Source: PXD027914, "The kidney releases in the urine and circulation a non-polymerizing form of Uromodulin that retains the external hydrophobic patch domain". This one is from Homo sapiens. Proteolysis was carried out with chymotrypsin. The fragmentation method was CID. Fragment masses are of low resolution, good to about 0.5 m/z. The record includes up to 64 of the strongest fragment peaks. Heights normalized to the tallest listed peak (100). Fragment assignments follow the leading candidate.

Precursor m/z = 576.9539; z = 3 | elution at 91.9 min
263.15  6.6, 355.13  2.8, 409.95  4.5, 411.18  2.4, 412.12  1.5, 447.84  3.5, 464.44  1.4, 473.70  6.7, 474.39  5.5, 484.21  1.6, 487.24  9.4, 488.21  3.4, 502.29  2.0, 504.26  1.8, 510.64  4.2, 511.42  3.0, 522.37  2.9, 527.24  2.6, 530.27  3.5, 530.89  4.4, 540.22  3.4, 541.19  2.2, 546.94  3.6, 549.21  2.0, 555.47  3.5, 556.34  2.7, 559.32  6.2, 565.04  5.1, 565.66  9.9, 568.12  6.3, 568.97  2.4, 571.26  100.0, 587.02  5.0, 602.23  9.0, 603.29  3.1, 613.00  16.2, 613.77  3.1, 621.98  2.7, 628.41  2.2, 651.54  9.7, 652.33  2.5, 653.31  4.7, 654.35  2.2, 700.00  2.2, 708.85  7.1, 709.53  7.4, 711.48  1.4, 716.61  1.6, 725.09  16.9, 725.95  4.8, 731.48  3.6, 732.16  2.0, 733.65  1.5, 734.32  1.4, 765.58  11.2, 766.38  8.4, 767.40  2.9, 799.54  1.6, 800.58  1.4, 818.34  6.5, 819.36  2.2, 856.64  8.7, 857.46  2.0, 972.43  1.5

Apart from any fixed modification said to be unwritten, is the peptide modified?
The answer is no.

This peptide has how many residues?
Residues: 15.

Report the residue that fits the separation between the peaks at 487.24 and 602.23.
The distance between the peaks is 114.99, which fits the residue mass of aspartate (D), 115.03.

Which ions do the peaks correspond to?
263.15 = y(2) +PF, 487.24 = y(4) +SH, 602.23 = y(5) +D, 818.34 = y(7) +SE, 473.70 = y(8)++ +K, 530.27 = y(9)++ +L, 587.02 = y(10)++ +L, 651.54 = y(11)++ +E, 708.85 = y(12)++ +D, 765.58 = y(13)++ +L, 621.98 = b(11)++, 540.22 = b(5)-NH3, 653.31 = b(6)-NH3, 613.00 = b(11)-H2O++, 725.09 = b(13)-H2O++, 571.26 = precursor-H2O+++, 488.21 = y(4) isotope, 603.29 = y(5) isotope, 654.35 = b(6)-NH3 isotope, 819.36 = y(7) isotope

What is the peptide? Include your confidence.
QALDELLKSEDSHPF 0.99

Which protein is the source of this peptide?
Proton-coupled amino acid transporter 2 (SLC36A2, Q495M3), residues 461 to 475.

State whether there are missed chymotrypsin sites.
3: after L3, L6 and L7.

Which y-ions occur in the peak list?
y2, y4, y5, y7, y8, y9, y10, y11, y12 and y13.

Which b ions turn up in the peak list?
b11.